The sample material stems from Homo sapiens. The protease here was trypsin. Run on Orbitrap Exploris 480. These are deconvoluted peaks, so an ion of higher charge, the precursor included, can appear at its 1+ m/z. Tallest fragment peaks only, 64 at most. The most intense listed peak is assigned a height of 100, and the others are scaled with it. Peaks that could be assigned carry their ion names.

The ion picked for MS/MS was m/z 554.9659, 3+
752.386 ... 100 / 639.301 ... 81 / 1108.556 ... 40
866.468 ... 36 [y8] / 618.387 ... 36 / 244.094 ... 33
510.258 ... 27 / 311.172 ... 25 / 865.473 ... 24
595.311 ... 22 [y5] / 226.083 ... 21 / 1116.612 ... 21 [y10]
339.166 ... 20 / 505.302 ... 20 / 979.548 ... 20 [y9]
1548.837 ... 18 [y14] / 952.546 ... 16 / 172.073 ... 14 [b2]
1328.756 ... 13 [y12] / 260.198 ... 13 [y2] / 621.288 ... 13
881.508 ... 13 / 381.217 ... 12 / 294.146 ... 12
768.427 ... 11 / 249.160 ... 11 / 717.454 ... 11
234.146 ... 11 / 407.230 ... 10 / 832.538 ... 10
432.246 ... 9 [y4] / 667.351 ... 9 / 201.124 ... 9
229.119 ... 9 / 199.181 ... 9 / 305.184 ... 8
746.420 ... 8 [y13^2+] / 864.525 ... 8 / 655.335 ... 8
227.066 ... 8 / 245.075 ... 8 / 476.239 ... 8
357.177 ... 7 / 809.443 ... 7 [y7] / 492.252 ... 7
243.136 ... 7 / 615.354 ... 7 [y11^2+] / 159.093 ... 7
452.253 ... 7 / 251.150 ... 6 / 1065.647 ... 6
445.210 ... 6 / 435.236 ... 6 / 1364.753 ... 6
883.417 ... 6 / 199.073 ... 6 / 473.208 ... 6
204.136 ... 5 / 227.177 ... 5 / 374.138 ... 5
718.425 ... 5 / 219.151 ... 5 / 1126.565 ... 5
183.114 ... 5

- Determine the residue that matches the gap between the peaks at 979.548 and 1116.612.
  Peak-to-peak difference 137.064; matches histidine (H), residue mass 137.059.

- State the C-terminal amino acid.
  Residue: lysine (K).

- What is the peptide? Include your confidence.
  1. [+57.0215]-GGYVLHIGTIYGDLK, 85%